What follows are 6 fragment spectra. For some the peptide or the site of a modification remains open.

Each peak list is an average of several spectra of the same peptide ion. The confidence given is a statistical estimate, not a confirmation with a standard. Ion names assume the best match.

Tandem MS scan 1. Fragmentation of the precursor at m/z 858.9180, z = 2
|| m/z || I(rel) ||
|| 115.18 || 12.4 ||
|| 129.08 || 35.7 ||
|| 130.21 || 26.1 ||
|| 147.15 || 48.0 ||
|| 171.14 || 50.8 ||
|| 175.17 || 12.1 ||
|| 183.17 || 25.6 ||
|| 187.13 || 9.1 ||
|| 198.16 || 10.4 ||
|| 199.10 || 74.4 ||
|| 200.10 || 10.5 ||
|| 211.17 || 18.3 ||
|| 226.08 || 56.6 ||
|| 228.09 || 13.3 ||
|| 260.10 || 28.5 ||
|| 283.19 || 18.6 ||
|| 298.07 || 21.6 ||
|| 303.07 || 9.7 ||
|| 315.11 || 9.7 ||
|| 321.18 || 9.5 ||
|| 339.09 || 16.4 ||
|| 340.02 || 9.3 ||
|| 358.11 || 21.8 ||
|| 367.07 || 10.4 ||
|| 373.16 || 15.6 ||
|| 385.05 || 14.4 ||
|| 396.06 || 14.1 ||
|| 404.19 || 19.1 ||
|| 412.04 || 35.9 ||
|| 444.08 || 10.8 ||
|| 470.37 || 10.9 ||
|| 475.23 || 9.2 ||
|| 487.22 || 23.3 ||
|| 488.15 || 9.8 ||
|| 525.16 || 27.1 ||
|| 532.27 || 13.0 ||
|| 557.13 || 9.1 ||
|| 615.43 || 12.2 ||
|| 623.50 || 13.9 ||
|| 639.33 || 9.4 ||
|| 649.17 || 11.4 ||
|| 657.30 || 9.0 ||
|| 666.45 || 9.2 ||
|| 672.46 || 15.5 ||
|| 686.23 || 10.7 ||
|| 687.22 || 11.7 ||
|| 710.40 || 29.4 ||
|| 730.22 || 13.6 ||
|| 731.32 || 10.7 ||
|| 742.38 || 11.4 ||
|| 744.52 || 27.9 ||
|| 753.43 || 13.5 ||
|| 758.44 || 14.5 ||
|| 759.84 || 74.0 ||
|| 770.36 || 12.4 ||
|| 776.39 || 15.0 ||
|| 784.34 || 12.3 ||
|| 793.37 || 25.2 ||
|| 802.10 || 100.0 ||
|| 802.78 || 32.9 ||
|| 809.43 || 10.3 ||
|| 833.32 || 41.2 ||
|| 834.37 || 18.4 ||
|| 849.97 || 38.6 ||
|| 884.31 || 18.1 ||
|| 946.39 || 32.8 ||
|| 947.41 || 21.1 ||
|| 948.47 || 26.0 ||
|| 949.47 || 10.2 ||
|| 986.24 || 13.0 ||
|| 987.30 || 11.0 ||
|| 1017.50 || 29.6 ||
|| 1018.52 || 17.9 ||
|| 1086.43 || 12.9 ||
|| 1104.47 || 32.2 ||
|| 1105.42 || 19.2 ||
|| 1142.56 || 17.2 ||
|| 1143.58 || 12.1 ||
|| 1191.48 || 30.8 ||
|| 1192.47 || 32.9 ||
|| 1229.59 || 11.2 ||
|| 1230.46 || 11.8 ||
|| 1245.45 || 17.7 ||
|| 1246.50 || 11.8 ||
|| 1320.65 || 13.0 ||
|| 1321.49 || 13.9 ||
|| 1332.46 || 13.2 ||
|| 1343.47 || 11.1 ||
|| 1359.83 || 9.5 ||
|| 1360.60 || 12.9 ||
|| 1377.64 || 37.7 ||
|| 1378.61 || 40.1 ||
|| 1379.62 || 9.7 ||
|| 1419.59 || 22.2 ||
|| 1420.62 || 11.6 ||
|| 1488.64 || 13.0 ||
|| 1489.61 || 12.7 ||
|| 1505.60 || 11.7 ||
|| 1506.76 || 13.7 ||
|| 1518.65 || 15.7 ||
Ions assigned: y1 = 147.15; y2 = 260.10; y3 = 373.16; y6 = 731.32; y8 = 947.41; y10 = 1105.42; y11 = 1192.47; y12 = 1321.49; y13 = 1378.61; y14 = 1506.76; y15²⁺ = 802.10; b2 = 211.17; b3 = 339.09; b4 = 396.06; b5 = 525.16; b8 = 770.36; b12 = 1229.59; y1-H2O = 129.08; y14-H2O = 1488.64; b3-H2O = 321.18; parent-H2O²⁺ = 849.97; y13 iso1 = 1379.62
Putative peptide: LPQGESSASENEN[+0.9840]LLK
Match probability: 50%
Not ruled out: LPQGESSASEN[+0.9840]ENLLK (45%)
Too few site-determining ions to place the modification firmly.

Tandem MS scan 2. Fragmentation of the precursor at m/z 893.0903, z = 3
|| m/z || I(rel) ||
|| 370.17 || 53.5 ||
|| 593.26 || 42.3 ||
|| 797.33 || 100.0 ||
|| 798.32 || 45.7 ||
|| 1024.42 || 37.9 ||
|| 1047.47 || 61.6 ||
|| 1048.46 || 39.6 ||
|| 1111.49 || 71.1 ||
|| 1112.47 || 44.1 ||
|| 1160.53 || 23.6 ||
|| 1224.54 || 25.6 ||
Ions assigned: y5 = 593.26; y7 = 797.33; y9 = 1024.42; y10 = 1111.49; y11 = 1224.54; b3 = 370.17; b9 = 1047.47; y7 iso1 = 798.32; b9 iso1 = 1048.46; y10 iso1 = 1112.47
Putative peptide: QLQPNEYSSGTFTLSNLGM[+15.9949]FGVDR
Match probability: 90%
Intensity explained: 96%; Order not shown by the fragments: Q1-Q3, P4-S9, G10-T13, N16-L17, G18-M19, F20-R24

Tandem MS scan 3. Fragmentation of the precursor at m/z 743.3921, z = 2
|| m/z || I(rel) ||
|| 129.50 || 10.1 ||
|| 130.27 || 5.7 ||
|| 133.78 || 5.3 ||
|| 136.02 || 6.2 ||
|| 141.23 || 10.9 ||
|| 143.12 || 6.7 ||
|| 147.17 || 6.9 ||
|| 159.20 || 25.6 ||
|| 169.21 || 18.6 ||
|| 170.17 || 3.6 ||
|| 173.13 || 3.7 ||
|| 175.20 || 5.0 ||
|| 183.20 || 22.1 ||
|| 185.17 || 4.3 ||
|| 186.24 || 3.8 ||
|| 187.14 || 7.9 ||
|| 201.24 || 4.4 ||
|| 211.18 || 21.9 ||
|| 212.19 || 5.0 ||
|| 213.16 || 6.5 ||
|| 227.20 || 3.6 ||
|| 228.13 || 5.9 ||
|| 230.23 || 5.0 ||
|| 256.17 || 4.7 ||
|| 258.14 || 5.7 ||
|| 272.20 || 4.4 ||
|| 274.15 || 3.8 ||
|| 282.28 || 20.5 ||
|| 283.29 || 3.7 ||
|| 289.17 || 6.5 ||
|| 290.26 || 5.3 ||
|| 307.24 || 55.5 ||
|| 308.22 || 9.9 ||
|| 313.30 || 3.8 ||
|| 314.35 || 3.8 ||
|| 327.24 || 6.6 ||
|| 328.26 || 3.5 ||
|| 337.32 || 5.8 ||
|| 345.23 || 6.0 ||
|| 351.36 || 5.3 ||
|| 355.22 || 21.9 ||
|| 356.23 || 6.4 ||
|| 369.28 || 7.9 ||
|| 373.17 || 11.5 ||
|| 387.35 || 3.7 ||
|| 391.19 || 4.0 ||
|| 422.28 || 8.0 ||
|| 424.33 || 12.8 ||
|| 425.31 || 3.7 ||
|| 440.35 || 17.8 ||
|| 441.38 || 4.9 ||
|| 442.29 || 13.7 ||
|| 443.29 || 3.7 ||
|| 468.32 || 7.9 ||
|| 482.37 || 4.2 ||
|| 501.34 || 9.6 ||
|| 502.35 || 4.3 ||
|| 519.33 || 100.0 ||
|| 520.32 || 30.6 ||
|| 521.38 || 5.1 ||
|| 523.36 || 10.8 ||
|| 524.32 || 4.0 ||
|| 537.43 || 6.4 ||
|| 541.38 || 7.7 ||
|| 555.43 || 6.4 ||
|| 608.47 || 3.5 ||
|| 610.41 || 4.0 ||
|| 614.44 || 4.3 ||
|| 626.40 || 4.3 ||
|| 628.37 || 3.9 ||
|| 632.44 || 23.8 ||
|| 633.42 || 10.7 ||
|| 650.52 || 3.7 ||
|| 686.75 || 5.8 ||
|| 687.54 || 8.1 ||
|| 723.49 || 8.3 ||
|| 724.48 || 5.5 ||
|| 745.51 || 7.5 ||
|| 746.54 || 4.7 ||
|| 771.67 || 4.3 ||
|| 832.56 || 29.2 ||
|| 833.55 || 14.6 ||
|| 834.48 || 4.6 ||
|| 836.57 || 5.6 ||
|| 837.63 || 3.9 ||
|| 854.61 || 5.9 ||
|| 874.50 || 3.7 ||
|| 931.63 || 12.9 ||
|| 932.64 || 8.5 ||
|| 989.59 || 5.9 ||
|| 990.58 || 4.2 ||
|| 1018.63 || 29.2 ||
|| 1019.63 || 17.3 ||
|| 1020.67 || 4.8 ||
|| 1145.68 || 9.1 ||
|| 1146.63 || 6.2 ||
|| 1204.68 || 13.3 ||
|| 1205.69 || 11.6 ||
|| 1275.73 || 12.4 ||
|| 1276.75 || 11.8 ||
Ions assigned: y1 = 147.17; y2 = 307.24; y3 = 422.28; y4 = 519.33; y5 = 632.44; y6 = 745.51; y7 = 832.56; y8 = 931.63; y9 = 1018.63; y10 = 1204.68; y11 = 1275.73; b2 = 211.18; b3 = 282.28; b4 = 468.32; b5 = 555.43; b8 = 854.61; y4-H2O = 501.34; y5-H2O = 614.44; b5-H2O = 537.43; b7-H2O = 723.49; b8-H2O = 836.57; a2 = 183.20; a4 = 440.35; imm(W) = 159.20; y4 iso1 = 520.32; y5 iso1 = 633.42; y6 iso1 = 746.54; y7 iso1 = 833.55; y8 iso1 = 932.64; y9 iso1 = 1019.63; y10 iso1 = 1205.69; y11 iso1 = 1276.75
Putative peptide: LPAWSVSILPDC[+57.0215]K
Match probability: 99%
Intensity explained: 58%; Order not shown by the fragments: L1-P2

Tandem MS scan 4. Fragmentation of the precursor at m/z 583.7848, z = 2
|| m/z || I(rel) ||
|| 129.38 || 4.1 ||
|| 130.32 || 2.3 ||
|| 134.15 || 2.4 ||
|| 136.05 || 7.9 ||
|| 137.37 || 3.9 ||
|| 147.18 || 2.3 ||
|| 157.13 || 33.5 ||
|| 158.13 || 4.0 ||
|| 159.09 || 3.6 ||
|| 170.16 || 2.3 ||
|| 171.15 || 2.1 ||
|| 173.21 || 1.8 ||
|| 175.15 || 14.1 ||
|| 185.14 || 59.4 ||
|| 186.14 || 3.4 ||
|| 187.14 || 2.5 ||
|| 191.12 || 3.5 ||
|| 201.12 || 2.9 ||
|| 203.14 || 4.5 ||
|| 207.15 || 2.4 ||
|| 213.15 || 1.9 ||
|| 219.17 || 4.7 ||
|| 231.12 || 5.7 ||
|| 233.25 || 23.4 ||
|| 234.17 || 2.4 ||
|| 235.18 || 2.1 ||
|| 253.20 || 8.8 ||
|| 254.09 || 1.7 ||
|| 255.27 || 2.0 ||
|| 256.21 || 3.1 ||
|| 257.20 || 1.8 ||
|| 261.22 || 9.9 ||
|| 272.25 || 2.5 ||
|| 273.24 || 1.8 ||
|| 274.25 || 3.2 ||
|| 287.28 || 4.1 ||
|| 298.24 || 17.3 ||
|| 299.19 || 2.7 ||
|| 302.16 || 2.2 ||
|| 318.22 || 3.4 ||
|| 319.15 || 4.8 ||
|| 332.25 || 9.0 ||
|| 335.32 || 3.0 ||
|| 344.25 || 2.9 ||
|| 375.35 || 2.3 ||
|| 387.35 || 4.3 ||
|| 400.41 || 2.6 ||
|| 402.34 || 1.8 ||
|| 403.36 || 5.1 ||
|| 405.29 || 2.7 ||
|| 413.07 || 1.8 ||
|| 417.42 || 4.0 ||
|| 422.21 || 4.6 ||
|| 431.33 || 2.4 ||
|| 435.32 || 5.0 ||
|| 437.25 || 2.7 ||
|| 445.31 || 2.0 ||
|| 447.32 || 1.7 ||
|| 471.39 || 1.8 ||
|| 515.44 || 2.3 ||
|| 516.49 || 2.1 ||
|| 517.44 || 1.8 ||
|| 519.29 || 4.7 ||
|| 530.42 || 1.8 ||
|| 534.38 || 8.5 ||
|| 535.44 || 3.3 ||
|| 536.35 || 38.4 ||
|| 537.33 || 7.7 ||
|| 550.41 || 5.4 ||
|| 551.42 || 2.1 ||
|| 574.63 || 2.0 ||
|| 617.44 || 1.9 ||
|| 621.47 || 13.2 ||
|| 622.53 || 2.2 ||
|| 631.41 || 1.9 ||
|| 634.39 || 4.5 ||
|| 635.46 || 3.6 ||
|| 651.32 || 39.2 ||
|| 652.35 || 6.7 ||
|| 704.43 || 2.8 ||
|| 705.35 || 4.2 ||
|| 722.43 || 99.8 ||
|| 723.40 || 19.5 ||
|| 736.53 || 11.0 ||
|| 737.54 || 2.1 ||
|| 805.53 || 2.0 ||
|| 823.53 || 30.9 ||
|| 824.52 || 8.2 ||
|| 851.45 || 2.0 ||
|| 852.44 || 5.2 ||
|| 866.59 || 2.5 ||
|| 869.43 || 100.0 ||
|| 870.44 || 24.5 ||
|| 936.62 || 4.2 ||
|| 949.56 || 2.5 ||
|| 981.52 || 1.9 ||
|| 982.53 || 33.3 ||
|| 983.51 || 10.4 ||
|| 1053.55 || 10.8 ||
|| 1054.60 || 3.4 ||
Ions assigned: y1 = 175.15; y2 = 335.32; y3 = 422.21; y4 = 536.35; y5 = 651.32; y6 = 722.43; y7 = 869.43; y8 = 982.53; y9 = 1053.55; b2 = 185.14; b3 = 298.24; b4 = 445.31; b6 = 631.41; y2-NH3 = 318.22; y3-NH3 = 405.29; y4-NH3 = 519.29; y6-H2O = 704.43; y6-NH3 = 705.35; y7-H2O = 851.45; y7-NH3 = 852.44; a4 = 417.42; a2 or y1-H2O = 157.13; y4 iso1 = 537.33; y5 iso1 = 652.35; y6 iso1 = 723.40; y7 iso1 = 870.44; y8 iso1 = 983.51; y9 iso1 = 1054.60
Putative peptide: LALFADNSC[+57.0215]R
Match probability: 99%
Intensity explained: 64%; Order not shown by the fragments: none

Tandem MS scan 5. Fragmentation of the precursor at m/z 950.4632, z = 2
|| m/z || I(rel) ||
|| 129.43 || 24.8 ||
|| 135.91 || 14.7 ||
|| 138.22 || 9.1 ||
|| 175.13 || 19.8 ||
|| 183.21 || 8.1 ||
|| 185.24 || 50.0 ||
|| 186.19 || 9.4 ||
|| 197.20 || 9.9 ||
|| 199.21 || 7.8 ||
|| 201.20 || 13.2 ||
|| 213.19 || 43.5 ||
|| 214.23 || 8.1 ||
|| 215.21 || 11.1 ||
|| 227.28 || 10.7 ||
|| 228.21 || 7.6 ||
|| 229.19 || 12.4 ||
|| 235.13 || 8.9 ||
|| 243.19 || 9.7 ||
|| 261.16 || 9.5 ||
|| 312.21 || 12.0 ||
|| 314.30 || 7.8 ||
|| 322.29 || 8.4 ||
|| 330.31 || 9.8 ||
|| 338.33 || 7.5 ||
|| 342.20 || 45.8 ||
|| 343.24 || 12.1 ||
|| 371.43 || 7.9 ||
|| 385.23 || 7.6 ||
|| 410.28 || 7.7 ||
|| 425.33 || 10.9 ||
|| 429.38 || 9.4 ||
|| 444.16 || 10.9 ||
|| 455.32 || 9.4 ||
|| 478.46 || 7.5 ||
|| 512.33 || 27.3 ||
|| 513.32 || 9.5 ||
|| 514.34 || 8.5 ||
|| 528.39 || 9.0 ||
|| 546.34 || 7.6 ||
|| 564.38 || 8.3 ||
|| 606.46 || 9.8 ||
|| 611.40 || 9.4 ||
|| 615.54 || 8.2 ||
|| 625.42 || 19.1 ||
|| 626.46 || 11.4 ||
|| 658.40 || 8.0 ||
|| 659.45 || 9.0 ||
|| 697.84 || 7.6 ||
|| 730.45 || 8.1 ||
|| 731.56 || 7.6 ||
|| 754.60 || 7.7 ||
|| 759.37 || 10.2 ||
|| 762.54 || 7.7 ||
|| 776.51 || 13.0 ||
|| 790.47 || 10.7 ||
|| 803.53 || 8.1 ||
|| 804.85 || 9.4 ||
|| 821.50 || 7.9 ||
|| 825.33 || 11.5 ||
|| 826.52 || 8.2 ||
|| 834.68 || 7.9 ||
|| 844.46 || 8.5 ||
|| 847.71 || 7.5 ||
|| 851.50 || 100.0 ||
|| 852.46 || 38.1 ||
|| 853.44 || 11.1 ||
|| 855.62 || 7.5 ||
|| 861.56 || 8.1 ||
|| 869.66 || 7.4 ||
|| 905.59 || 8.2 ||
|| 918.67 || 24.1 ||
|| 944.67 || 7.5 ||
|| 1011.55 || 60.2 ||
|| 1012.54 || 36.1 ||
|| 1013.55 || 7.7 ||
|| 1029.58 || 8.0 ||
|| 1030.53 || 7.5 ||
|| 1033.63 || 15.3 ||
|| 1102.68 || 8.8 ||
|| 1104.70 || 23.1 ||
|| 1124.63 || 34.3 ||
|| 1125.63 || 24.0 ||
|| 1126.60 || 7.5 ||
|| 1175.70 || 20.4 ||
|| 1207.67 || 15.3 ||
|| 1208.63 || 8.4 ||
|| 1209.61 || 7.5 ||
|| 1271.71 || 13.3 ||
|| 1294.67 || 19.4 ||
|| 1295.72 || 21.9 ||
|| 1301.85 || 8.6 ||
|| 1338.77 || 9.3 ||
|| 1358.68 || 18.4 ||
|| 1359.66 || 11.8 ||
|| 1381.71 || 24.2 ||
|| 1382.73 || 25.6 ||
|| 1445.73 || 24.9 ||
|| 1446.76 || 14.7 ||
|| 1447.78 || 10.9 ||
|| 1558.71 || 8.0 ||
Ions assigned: y1 = 175.13; y2 = 338.33; y3 = 425.33; y4 = 512.33; y5 = 625.42; y6 = 754.60; y7 = 851.50; y8 = 1011.55; y9 = 1124.63; y10 = 1271.71; y11 = 1358.68; y12 = 1445.73; y13 = 1558.71; y14²⁺ = 844.46; b2 = 213.19; b3 = 342.20; b4 = 455.32; b7 = 776.51; b6-H2O = 611.40; a2 = 185.24; a3 = 314.30; a8 = 861.56; y4 iso1 = 513.32; y7 iso1 = 852.46; y8 iso1 = 1012.54; y9 iso1 = 1125.63; y11 iso1 = 1359.66; y12 iso1 = 1446.76
Putative peptide: LVELSSM[+15.9949]LC[+57.0215]PELSSYR
Match probability: 99%
Intensity explained: 47%; Order not shown by the fragments: L1-V2

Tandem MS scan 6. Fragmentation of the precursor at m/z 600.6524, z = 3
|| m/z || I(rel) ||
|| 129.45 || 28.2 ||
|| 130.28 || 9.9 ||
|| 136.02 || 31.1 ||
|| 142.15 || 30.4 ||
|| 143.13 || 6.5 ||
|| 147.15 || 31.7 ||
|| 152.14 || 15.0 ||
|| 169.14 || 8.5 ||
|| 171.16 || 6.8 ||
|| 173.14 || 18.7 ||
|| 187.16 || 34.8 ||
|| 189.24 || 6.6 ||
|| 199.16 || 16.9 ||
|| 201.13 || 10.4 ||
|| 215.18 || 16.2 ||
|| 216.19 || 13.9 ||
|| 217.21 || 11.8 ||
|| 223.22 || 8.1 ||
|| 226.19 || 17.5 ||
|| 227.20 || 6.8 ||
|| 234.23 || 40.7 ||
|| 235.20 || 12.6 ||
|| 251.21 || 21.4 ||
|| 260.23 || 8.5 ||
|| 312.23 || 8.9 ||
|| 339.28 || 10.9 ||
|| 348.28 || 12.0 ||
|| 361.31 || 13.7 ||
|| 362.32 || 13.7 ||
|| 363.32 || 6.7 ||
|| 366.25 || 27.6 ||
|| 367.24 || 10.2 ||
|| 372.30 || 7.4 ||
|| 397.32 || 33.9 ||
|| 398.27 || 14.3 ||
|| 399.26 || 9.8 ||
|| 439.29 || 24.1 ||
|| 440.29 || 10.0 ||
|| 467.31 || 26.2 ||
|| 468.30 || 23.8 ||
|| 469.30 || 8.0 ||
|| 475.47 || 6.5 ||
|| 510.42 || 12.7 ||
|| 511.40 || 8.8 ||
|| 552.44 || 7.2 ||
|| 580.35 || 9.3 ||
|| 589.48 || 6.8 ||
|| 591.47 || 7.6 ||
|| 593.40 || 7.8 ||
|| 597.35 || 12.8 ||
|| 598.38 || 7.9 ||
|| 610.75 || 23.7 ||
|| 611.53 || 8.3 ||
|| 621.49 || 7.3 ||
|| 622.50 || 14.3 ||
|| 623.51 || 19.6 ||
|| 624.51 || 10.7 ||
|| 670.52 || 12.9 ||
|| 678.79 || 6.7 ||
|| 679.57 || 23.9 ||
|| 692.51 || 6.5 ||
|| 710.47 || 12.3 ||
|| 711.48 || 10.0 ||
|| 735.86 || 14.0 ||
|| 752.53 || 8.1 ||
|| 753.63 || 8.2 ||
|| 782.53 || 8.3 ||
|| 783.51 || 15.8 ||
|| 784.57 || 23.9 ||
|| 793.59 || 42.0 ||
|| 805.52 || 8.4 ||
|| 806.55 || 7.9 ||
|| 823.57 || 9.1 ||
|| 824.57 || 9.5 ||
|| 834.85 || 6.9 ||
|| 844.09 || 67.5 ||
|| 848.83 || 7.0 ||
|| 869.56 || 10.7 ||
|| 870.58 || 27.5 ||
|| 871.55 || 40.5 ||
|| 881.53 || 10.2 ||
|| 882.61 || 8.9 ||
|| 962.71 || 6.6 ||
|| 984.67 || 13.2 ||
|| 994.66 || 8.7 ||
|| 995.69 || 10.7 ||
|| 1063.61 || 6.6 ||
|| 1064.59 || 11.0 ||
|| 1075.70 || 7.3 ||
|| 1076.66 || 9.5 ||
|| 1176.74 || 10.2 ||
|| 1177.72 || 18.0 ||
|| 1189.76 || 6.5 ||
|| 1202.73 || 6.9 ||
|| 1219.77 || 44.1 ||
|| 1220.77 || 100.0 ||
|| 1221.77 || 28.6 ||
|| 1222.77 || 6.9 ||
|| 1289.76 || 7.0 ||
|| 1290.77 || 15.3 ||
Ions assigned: y1 = 147.15; y2 = 234.23; y3 = 397.32; y4 = 510.42; y5 = 623.51; y6 = 752.53; y7 = 881.53; y8 = 994.66; y10 = 1220.77; y11²⁺ = 679.57; y12²⁺ = 735.86; y13²⁺ = 793.59; y14²⁺ = 844.09; b2 = 215.18; b6²⁺ = 339.28; b7 = 806.55; b10 = 1177.72; b10²⁺ = 589.48; b11 = 1290.77; y10-H2O = 1202.73; a2 = 187.16; a5 = 552.44; b3-H2O or y5²⁺ = 312.23; b5 or b10-H2O²⁺ = 580.35; imm(Y) = 136.02; y5 iso1 = 624.51; y10 iso1 = 1221.77
Putative peptide: LTDLHPQ[+0.9840]IEELLYSK
Match probability: 99%
Intensity explained: 40%; Order not shown by the fragments: none

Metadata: This sample is of Zea mays origin. Peptide fragmentation: HCD. MS2 resolution: low (0.5 m/z tolerance).